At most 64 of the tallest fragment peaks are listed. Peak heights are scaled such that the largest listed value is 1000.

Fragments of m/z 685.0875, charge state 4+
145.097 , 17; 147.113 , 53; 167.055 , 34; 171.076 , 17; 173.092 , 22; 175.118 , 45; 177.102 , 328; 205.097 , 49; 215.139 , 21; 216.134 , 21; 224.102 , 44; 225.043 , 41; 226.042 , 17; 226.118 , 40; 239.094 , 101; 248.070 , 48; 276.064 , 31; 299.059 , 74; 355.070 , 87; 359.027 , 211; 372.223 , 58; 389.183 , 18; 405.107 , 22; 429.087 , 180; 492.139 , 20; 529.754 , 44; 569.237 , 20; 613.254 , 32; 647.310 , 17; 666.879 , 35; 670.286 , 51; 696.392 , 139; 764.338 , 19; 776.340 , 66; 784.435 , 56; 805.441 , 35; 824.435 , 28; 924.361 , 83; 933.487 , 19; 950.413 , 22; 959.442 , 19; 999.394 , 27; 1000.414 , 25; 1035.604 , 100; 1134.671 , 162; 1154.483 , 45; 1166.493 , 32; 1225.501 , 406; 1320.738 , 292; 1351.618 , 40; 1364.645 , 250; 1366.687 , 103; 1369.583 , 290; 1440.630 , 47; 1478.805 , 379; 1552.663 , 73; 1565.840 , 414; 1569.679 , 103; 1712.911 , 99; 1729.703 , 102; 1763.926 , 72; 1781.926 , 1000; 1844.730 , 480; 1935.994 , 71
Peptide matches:
  SKGHYEVTGSDDETGKLQGSGVSLASK | low, 60%
Precursor neutral mass: 2736.321 Da
Annotation:
145.097 , 17 [unassigned]; 147.113 , 53 [y1]; 167.055 , 34 [unassigned]; 171.076 , 17 [unassigned]; 173.092 , 22 [unassigned]; 175.118 , 45 [unassigned]; 177.102 , 328 [unassigned]; 205.097 , 49 [unassigned]; 215.139 , 21 [unassigned]; 216.134 , 21 [b2]; 224.102 , 44 [unassigned]; 225.043 , 41 [unassigned]; 226.042 , 17 [unassigned]; 226.118 , 40 [unassigned]; 239.094 , 101 [unassigned]; 248.070 , 48 [unassigned]; 276.064 , 31 [unassigned]; 299.059 , 74 [unassigned]; 355.070 , 87 [unassigned]; 359.027 , 211 [unassigned]; 372.223 , 58 [unassigned]; 389.183 , 18 [unassigned]; 405.107 , 22 [unassigned]; 429.087 , 180 [unassigned]; 492.139 , 20 [unassigned]; 529.754 , 44 [unassigned]; 569.237 , 20 [unassigned]; 613.254 , 32 [unassigned]; 647.310 , 17 [unassigned]; 666.879 , 35 [y14(2+)]; 670.286 , 51 [unassigned]; 696.392 , 139 [unassigned]; 764.338 , 19 [unassigned]; 776.340 , 66 [unassigned]; 784.435 , 56 [unassigned]; 805.441 , 35 [y9]; 824.435 , 28 [unassigned]; 924.361 , 83 [unassigned]; 933.487 , 19 [y10]; 950.413 , 22 [unassigned]; 959.442 , 19 [unassigned]; 999.394 , 27 [unassigned]; 1000.414 , 25 [unassigned]; 1035.604 , 100 [unassigned]; 1134.671 , 162 [unassigned]; 1154.483 , 45 [unassigned]; 1166.493 , 32 [unassigned]; 1225.501 , 406 [unassigned]; 1320.738 , 292 [unassigned]; 1351.618 , 40 [unassigned]; 1364.645 , 250 [unassigned]; 1366.687 , 103 [unassigned]; 1369.583 , 290 [unassigned]; 1440.630 , 47 [unassigned]; 1478.805 , 379 [unassigned]; 1552.663 , 73 [unassigned]; 1565.840 , 414 [unassigned]; 1569.679 , 103 [unassigned]; 1712.911 , 99 [unassigned]; 1729.703 , 102 [unassigned]; 1763.926 , 72 [unassigned]; 1781.926 , 1000 [unassigned]; 1844.730 , 480 [unassigned]; 1935.994 , 71 [unassigned]

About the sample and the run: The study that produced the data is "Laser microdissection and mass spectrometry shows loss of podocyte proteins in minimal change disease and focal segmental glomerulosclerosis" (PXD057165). Biological source: Homo sapiens. The sample: material: kidney glomeruli (laser-microdissected, FFPE biopsy); clinical group: membranous nephropathy. Digestion protease: trypsin. Recorded on Q Exactive.